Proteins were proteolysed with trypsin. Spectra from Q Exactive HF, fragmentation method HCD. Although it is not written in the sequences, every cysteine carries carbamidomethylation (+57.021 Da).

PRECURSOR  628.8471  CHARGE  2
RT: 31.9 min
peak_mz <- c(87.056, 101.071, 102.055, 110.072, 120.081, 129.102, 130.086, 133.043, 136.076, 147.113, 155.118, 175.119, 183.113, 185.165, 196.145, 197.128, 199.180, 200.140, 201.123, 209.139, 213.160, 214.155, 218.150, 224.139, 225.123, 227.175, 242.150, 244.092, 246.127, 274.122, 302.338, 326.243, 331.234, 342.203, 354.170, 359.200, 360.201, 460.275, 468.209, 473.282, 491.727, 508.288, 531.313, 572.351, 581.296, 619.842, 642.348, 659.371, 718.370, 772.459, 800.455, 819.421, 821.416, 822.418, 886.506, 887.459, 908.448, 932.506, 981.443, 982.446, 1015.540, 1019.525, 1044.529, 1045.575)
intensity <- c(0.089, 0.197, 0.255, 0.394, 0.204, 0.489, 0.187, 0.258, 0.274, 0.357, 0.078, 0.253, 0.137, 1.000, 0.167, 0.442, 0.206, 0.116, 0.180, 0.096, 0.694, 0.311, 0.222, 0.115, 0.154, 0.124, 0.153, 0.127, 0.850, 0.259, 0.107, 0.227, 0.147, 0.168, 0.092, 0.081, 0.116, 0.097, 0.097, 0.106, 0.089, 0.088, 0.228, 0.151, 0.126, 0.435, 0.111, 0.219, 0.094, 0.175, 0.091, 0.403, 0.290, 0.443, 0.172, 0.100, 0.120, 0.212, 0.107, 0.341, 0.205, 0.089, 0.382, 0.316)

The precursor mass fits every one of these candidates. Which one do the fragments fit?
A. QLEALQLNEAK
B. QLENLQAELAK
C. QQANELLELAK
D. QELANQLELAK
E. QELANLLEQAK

Candidate B: QLENLQAELAK.

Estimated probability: 99%
Interpreted peaks: 129.102 [y1-H2O], 619.842 [prec-H2O^2+], 147.113 [y1], 214.155 [a2], 102.055 [Imm-E], 531.313 [y5], 218.150 [y2], 659.371 [y6], 1015.540 [y9], 101.071 [a1], 130.086 [y1-NH3], 201.123 [y2-NH3], 772.459 [y7], 886.506 [y8], 225.123 [b2-NH3], 242.150 [b2], 331.234 [y3], 581.296 [b5-NH3], 908.448 [b8-H2O], 200.140 [y2-H2O], 224.139 [b2-H2O], 642.348 [y6-NH3], 460.275 [y4], 468.209 [b4-NH3], 354.170 [b3-NH3], 87.056 [Imm-N]